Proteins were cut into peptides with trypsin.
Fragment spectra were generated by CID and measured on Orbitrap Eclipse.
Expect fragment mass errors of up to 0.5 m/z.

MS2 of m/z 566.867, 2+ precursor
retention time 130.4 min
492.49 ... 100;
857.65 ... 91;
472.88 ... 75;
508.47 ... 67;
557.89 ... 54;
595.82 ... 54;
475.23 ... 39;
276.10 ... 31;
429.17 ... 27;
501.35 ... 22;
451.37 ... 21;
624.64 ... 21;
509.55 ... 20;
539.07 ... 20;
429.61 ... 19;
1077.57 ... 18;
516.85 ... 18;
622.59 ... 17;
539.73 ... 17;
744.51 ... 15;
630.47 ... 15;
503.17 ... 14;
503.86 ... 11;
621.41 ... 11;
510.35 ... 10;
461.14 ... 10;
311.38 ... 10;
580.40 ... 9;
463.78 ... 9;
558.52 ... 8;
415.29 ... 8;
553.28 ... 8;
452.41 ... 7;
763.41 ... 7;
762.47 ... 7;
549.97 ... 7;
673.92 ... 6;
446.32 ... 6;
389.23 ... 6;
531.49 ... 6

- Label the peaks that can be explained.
  y(3) at 276.10 | y(4) at 389.23 | y(5) at 446.32 | y(6) at 503.17 | precursor-H2O²⁺ at 557.89 | b(3) at 630.47 | b(5) at 744.51 | b(6) at 857.65

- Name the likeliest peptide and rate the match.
  [TMTpro]-VLLGGISGL
Certainty: very high
Not ruled out: none close

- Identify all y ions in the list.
  y3, y4, y5 and y6.

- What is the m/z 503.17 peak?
  Peak m/z 503.17 -> y(6): the last 6 residues (GGISGL), charge 1+.

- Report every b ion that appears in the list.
  b3, b5 and b6.

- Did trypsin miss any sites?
  Zero missed sites.